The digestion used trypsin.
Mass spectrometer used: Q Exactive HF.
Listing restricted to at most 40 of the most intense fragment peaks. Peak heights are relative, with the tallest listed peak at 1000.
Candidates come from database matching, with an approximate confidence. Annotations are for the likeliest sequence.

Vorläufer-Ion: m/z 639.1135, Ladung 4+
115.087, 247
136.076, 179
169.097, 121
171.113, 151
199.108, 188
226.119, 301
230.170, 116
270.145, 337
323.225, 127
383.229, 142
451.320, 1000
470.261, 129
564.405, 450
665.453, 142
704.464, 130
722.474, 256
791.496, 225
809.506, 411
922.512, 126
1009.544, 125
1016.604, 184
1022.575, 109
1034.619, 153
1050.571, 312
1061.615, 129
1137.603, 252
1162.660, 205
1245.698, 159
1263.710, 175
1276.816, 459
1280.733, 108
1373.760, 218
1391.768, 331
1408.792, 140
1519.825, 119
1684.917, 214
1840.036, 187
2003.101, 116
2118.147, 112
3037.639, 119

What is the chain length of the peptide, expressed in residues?
Number of residues: 21.

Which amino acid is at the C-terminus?
The residue is lysine (K).

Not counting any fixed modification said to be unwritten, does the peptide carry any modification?
Yes, this peptide carries a TMTpro tag on K21.

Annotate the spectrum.
mz,ion
451.320,y1 +K[TMTpro]
564.405,y2 +L
665.453,y3 +T
722.474,y4 +G
809.506,y5 +S
1034.619,y7 +PQ
199.108,b2 +TP
270.145,b3 +A
383.229,b4 +L
470.261,b5 +S
1061.615,b10
1162.660,b11 +T
1263.710,b12 +T
1391.768,b13 +Q
1519.825,b14 +Q
704.464,y4-H2O
791.496,y5-H2O
1016.604,y7-H2O
1245.698,b12-H2O
1373.760,b13-H2O
171.113,a2
169.097,internal PA
226.119,internal PQ

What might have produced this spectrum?
- TPALSPQRPLTTQQPQSGTLK[TMTpro] | confident, 99%

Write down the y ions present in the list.
y1, y2, y3, y4, y5 and y7.

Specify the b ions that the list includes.
b2, b3, b4, b5, b10, b11, b12, b13 and b14.

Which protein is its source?
Synapsin-2 (Syn2, Q63537), residues 422 to 442.